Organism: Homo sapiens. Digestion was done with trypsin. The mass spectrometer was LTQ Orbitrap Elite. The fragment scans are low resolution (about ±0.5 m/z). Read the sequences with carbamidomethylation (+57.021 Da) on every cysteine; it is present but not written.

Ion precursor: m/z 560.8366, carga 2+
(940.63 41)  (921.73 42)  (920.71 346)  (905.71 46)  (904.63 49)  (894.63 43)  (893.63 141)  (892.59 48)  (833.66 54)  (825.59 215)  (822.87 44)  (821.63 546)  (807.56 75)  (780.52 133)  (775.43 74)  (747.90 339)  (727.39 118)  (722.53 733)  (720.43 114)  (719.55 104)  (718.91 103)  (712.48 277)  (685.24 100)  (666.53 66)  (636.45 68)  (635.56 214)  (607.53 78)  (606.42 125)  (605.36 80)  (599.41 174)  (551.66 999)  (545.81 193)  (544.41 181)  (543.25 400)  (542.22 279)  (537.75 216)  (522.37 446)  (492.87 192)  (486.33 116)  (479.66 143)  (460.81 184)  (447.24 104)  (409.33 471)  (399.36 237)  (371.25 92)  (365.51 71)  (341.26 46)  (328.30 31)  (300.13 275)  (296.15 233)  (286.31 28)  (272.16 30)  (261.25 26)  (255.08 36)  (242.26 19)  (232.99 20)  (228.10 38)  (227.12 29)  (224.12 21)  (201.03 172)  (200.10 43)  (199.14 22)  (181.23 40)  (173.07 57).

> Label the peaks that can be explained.
a(2) (173.07), y(1) (181.23), b(2) (201.03), a(3) (272.16), y(2) (296.15), b(3) (300.13), a(4) (371.25), b(4) (399.36), y(3) (409.33), y(8)++ (460.81), b(5) (486.33), y(4) (522.37), precursor-H2O++ (551.66), b(6) (599.41), y(5) (635.56), y(5) isotope (636.45), b(7) (712.48), y(6) (722.53), b(8)-H2O (807.56), y(7) (821.63), b(8) (825.59), y(8) (920.71), y(8) isotope (921.73), b(9) (940.63)

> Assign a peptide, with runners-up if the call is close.
AEVVSLLLDR[+6.0201] (0.99)

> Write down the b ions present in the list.
b2, b3, b4, b5, b6, b7, b8 and b9.

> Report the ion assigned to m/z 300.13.
The peak at m/z 300.13 is b(3): the first 3 residues (AEV), charge 1+.